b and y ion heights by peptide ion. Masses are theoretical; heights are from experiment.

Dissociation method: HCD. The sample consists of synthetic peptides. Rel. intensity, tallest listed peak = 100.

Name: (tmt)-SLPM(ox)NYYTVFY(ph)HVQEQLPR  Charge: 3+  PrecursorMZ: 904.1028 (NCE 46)
1396.641 = 2 (y10) | 1006.543 = 8 (y8) | 951.481 = 3 (b6) | 869.484 = 15 (y7) | 788.417 = 17 (b5) | 770.416 = 18 (y6)
674.374 = 14 (b4) | 642.357 = 8 (y5) | 527.339 = 5 (b3) | 513.314 = 10 (y4) | 430.286 = 100 (b2) | 385.256 = 6 (y3)
317.202 = 46 (b1) | 272.172 = 25 (y2) | 175.119 = 15 (y1)

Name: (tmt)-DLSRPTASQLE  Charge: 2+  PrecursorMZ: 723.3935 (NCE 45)
1185.642 = 1 (b9) | 1101.590 = 13 (y10) | 1057.584 = 5 (b8) | 988.506 = 3 (y9) | 901.474 = 3 (y8) | 745.373 = 4 (y7)
701.414 = 4 (b4) | 649.867 = 1 (b10++) | 593.325 = 8 (b9++) | 545.313 = 27 (b3) | 529.296 = 8 (b8++) | 485.780 = 4 (b7++)
458.281 = 43 (b2) | 450.261 = 4 (b6++) | 399.737 = 1 (b5++) | 389.203 = 3 (y3) | 345.197 = 100 (b1) | 261.145 = 17 (y2)
148.060 = 33 (y1)

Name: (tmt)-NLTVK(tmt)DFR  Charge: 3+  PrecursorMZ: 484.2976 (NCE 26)
638.887 = 3 (b7++) | 565.353 = 100 (b6++) | 507.839 = 2 (b5++) | 344.213 = 1 (b1) | 322.187 = 54 (y2) | 175.119 = 2 (y1)

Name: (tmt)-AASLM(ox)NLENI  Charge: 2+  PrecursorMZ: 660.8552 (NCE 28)
1075.566 = 61 (b8) | 946.523 = 40 (b7) | 833.439 = 100 (b6) | 719.396 = 89 (b5) | 572.361 = 71 (b4) | 459.276 = 17 (b3)
375.187 = 11 (y3) | 372.244 = 8 (b2) | 246.145 = 67 (y2) | 132.102 = 14 (y1)

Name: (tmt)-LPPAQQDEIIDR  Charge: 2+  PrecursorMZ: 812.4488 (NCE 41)
1281.643 = 28 (y11) | 1184.591 = 18 (y10) | 1087.538 = 17 (y9) | 1016.501 = 7 (y8) | 979.541 = 2 (b7) | 888.442 = 10 (y7)
760.384 = 12 (y6) | 736.456 = 6 (b5) | 645.357 = 49 (y5) | 641.325 = 6 (y11++) | 608.397 = 11 (b4) | 592.799 = 3 (y10++)
516.314 = 24 (y4) | 440.307 = 7 (b2) | 403.230 = 13 (y3) | 343.254 = 72 (b1) | 290.146 = 11 (y2) | 175.119 = 100 (y1)

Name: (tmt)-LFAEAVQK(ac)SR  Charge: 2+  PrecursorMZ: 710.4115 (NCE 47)
1077.569 = 3 (y9) | 988.567 = 3 (b7) | 930.500 = 5 (y8) | 860.508 = 11 (b6) | 859.463 = 3 (y7) | 761.440 = 33 (b5)
730.421 = 14 (y6) | 690.402 = 65 (b4) | 659.383 = 5 (y5) | 561.360 = 32 (b3) | 560.315 = 8 (y4) | 490.323 = 39 (b2)
432.257 = 15 (y3) | 343.254 = 100 (b1) | 262.151 = 20 (y2) | 175.119 = 77 (y1)

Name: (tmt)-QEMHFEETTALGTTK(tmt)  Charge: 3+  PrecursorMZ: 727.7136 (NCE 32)
1279.694 = 4 (y10) | 1160.524 = 3 (b7) | 1150.652 = 3 (y9) | 1031.482 = 5 (b6) | 1021.609 = 7 (y8) | 920.561 = 14 (y7)
903.432 = 5 (b14++) | 819.514 = 24 (y6) | 802.385 = 2 (b12++) | 773.874 = 3 (b11++) | 755.371 = 25 (b4) | 748.477 = 45 (y5)
717.332 = 11 (b10++) | 681.813 = 8 (b9++) | 635.393 = 100 (y4) | 631.290 = 22 (b8++) | 618.312 = 20 (b3) | 580.766 = 60 (b7++)
578.371 = 24 (y3) | 575.829 = 1 (y9++) | 516.245 = 44 (b6++) | 487.271 = 10 (b2) | 477.323 = 19 (y2) | 451.723 = 17 (b5++)
378.189 = 38 (b4++) | 376.276 = 33 (y1) | 358.229 = 3 (b1) | 120.081 = 6 (imm(F))

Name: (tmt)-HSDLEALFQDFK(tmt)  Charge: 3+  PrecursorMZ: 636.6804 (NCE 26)
1142.604 = 7 (b8) | 1026.582 = 2 (y6) | 995.536 = 27 (b7) | 913.498 = 16 (y5) | 882.452 = 26 (b6) | 811.415 = 6 (b5)
766.430 = 32 (y4) | 693.349 = 10 (b10++) | 682.372 = 2 (b4) | 638.371 = 43 (y3) | 635.835 = 3 (b9++) | 571.806 = 6 (b8++)
569.288 = 3 (b3) | 523.344 = 27 (y2) | 513.795 = 1 (y6++) | 498.272 = 32 (b7++) | 457.253 = 11 (y5++) | 441.730 = 100 (b6++)
406.211 = 20 (b5++) | 383.718 = 7 (y4++) | 376.276 = 17 (y1) | 341.690 = 4 (b4++) | 285.148 = 1 (b3++) | 262.176 = 2 (y2++)

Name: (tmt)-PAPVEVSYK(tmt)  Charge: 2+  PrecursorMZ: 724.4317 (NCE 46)
1050.603 = 12 (y7) | 953.551 = 3 (y6) | 909.524 = 5 (b7) | 854.482 = 10 (y5) | 822.492 = 6 (b6) | 725.440 = 16 (y4)
723.424 = 35 (b5) | 626.371 = 41 (y3) | 594.381 = 20 (b4) | 539.339 = 27 (y2) | 495.313 = 8 (b3) | 398.260 = 75 (b2)
376.276 = 100 (y1) | 327.223 = 16 (b1)

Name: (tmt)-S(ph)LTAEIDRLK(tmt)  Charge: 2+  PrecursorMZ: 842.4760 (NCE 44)
1287.783 = 6 (y9) | 1174.699 = 5 (y8) | 1073.652 = 11 (y7) | 1002.615 = 5 (y6) | 873.572 = 13 (y5) | 760.488 = 8 (y4)
645.461 = 80 (y3) | 489.360 = 44 (y2) | 397.169 = 10 (b1) | 376.276 = 100 (y1)

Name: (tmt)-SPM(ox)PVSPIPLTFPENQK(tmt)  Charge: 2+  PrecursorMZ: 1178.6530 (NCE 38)
1796.016 = 1 (y14) | 1599.894 = 3 (y12) | 1512.862 = 7 (y11) | 1415.810 = 2 (y10) | 1302.725 = 37 (y9) | 1205.673 = 2 (y8)
1092.589 = 13 (y7) | 1054.580 = 4 (b8) | 991.541 = 31 (y6) | 844.473 = 100 (y5) | 800.451 = 1 (y12++) | 757.412 = 10 (b5)
747.420 = 3 (y4) | 658.343 = 2 (b4) | 651.866 = 5 (y9++) | 618.377 = 29 (y3) | 561.290 = 22 (b3) | 504.334 = 20 (y2)
414.255 = 5 (b2) | 376.276 = 36 (y1) | 317.202 = 70 (b1)

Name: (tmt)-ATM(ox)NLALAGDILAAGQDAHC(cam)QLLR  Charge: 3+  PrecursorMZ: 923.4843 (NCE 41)
1808.907 = 2 (y17) | 1737.870 = 2 (y16) | 1565.822 = 3 (y14) | 1452.738 = 14 (y13) | 1339.654 = 32 (y12) | 1316.708 = 3 (b11)
1268.616 = 29 (y11) | 1203.624 = 31 (b10) | 1197.579 = 32 (y10) | 1088.597 = 3 (b9) | 1031.576 = 7 (b8) | 1012.499 = 17 (y8)
960.539 = 20 (b7) | 897.472 = 62 (y7) | 847.455 = 100 (b6) | 826.435 = 21 (y6) | 776.417 = 37 (b5) | 689.376 = 30 (y5)
670.330 = 3 (y12++) | 663.333 = 94 (b4) | 634.812 = 4 (y11++) | 549.290 = 20 (b3) | 529.346 = 13 (y4) | 506.753 = 2 (y8++)
413.721 = 8 (y6++) | 402.255 = 11 (b2) | 401.287 = 8 (y3) | 345.192 = 1 (y5++) | 301.207 = 11 (b1) | 288.203 = 8 (y2)
175.119 = 28 (y1)